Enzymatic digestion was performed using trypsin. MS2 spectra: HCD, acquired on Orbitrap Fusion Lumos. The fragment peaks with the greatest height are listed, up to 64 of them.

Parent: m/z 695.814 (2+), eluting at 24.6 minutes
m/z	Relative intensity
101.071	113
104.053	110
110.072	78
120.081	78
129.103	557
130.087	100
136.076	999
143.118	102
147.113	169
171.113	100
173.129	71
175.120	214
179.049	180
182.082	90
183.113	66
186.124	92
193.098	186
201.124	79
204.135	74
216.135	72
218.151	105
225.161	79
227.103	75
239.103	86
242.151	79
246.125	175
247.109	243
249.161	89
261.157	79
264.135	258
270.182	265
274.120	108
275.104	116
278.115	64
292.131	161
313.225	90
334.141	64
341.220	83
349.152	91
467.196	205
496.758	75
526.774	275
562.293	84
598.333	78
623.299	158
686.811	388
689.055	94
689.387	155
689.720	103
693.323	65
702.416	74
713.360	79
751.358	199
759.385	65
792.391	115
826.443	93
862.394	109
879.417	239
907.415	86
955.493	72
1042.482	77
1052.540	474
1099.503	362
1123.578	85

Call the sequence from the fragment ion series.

Precursor m/z 695.814 at 2+ works out to 1389.613 Da neutral mass.

Take water plus a proton (19.018) as the start and read the y series from the C-terminus:
y1 182.082: +163.064 = Y
y2 239.103: +57.021 = G
y4 467.196: +228.093 = a gap that may be D + L/I, or E + V, or M + P, or N + N (this step gives no order)
y5 623.299: +156.103 = R
y6 751.358: +128.059 = Q
y7 879.417: +128.059 = Q
y8 1042.482: +163.065 = Y
y9 1099.503: +57.021 = G
From the final y ion to the full peptide (MH+): 291.12 = a gap that may be Q + Y (this step gives no order)

From the N-terminus, the b series, with one proton (1.007) as its origin:
b2 292.131: +291.124 = a gap that may be Q + Y (this step gives no order)
b3 349.152: +57.021 = G

These singly charged ions give only part of the sequence: [291.124]GYQQR[228.093]GY.

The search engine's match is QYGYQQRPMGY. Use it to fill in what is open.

291.124: QY, 291.122 by calculation
228.093: PM, 228.093 by calculation
Whole peptide: calculated 1389.614 Da, measured 1389.613.

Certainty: 0.99
Fragment assignments: Y immonium 136.076, p-H2O++ 686.811, y9 1099.503, a2 264.135, y7 879.417, y4 467.196, y6 751.358, b2 292.131, y5 623.299, b2-NH3 275.104, a1 101.071, M immonium 104.053, y7-NH3 862.394, b2-H2O 274.120, b3 349.152, y1 182.082, b7-NH3 907.415, y2 239.103, y8 1042.482